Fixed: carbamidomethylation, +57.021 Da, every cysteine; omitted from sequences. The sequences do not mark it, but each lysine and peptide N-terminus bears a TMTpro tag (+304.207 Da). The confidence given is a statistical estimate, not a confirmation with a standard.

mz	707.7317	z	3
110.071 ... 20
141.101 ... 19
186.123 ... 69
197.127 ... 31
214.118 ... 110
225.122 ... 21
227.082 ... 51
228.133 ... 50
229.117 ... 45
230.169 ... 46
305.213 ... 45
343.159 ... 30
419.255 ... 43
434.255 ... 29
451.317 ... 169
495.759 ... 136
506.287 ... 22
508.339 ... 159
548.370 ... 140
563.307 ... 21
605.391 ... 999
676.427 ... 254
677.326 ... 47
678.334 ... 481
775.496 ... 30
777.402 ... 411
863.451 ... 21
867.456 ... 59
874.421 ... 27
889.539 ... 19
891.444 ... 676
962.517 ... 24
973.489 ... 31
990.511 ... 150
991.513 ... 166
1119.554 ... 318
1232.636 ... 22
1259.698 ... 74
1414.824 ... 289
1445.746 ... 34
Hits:
1. NSGDVNVEINVAPGK | 0.99
PTMs: only the fixed ones | Chemical formula: C79[13C]14H155N21[15N]4O30 | Theoretical neutral mass: 2120.1723 Da | Bond coverage: 14 of 14 | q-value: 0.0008 | From protein: Keratin, type I cytoskeletal 9 (KRT9, P35527) | Location: 303-317 | Measured neutral mass: 2120.173 Da | Residues whose order the peaks leave open: none
Fragment annotation:
ion	m/z
y1	451.317
y2	508.339
y3	605.391
y4	676.427
y5	775.496
y6	889.539
b1	419.255
b2	506.287
b3	563.307
b4	678.334
b5	777.402
b6	891.444
b7	990.511
b8	1119.554
b9	1232.636
b11	1445.746
b6-NH3	874.421
b7-NH3	973.489
a6	863.451
a7	962.517
int(VN-CO)	186.123
int(VN)	214.118
int(IN)	228.133
int(VE)	229.117
int(NVE)	343.159
whole tag	305.213
b7 13C	991.513

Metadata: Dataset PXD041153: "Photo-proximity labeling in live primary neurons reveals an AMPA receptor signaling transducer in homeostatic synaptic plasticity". The sample was prepared from Rattus norvegicus. Sample conditions: material: primary neurons. Digestion enzyme: trypsin. Acquired on Orbitrap Exploris 480. Fragments with a clear isotope pattern were recalculated as singly charged ions.